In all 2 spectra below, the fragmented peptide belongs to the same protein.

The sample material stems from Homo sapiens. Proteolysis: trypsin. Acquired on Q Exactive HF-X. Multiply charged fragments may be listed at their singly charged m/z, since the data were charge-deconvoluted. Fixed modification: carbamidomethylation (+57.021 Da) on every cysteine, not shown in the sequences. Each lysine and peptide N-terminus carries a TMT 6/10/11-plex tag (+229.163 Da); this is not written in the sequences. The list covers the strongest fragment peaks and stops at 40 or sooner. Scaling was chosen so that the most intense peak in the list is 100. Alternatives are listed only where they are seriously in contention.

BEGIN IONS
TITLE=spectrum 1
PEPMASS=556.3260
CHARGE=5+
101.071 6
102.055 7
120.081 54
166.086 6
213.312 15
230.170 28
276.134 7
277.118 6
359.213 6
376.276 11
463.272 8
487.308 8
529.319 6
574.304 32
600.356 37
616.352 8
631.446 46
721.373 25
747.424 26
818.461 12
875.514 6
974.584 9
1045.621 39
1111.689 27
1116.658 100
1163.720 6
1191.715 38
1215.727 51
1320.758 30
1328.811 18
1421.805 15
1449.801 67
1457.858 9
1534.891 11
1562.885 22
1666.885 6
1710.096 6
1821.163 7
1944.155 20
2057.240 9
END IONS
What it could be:
* ESQFLKEELVAAVEDVRK, probability 99%
Ion assignments:
immonium Q 101.071
immonium E 102.055
immonium F 120.081
intact tag 230.170
QF internal 276.134
b1 359.213
y1 376.276
KE internal 487.308
b3 574.304
KEE internal 616.352
y3 631.446
b4 721.373
y5 875.514
y6 974.584
y7 1045.621
y8 1116.658
a6 1163.720
b6 1191.715
y9 1215.727
b7 1320.758
y10 1328.811
a8 1421.805
b8 1449.801
y11 1457.858
a9 1534.891
b9 1562.885
y13 1944.155
y14 2057.240

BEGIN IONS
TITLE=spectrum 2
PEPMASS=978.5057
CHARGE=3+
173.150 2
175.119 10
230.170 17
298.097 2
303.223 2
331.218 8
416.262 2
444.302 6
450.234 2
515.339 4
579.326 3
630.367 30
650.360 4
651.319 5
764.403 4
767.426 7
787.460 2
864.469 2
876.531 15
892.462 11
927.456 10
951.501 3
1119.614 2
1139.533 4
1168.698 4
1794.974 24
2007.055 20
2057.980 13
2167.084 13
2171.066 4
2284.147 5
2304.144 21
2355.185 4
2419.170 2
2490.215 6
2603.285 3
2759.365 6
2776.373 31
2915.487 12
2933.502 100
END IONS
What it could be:
* TIADHCPDSACKQDLLAYLQR, probability 99%
Ion assignments:
y1 175.119
intact tag 230.170
HC internal 298.097
a1 303.223
b1 331.218
y3 416.262
b2 444.302
b3 515.339
y4 579.326
b4 630.367
y5 650.360
b5 767.426
y7 876.531
b6 927.456
y9 1119.614
b8 1139.533
y13 1794.974
y15 2007.055
b14 2057.980
y16 2167.084
b15 2171.066
b16 2284.147
y17 2304.144
b17 2355.185
y18 2419.170
y19 2490.215
y20 2603.285
parent 2933.502

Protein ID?
Catenin alpha-1 (CTNNA1, P35221).

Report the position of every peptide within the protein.
ESQFLKEELVAAVEDVRK (82-99), TIADHCPDSACKQDLLAYLQR (762-782).

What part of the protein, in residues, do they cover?
39 of 906 residues covered (4%).